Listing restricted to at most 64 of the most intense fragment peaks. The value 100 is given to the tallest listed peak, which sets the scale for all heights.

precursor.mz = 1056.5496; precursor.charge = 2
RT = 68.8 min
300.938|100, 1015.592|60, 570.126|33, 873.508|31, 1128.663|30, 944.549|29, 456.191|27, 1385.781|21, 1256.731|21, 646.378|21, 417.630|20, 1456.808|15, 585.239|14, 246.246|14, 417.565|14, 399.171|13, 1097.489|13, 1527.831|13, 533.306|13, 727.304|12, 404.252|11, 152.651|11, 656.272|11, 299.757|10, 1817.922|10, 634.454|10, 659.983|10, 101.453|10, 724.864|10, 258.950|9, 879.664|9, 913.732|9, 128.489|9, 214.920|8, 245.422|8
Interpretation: GPWDEAAEQIAAGAVLEGTVK (99%)
Mods: none
Chemical formula: C93H146N24O32
Calculated mass: 2111.0535 Da
Intensity explained: 54%
Backbone bonds with an ion: 12 of 20
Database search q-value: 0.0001
Residues the ladder does not order: G1-D4, G13-V15, G18-K21
Explained peaks: 404.252 y4, 533.306 y5, 646.378 y6, 873.508 y9, 944.549 y10, 1015.592 y11, 1128.663 y12, 1256.731 y13, 1385.781 y14, 1456.808 y15, 1527.831 y16, 456.191 b4, 585.239 b5, 656.272 b6, 727.304 b7, 1097.489 b10, 399.171 internal-PWD

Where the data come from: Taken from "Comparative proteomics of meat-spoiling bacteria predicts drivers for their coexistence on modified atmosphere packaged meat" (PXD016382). Experimental condition: material: bacterial cells; medium: meat simulation medium; time: exponential growth phase. Digestion: trypsin. Fragmentation by HCD; spectra measured on Q Exactive HF-X.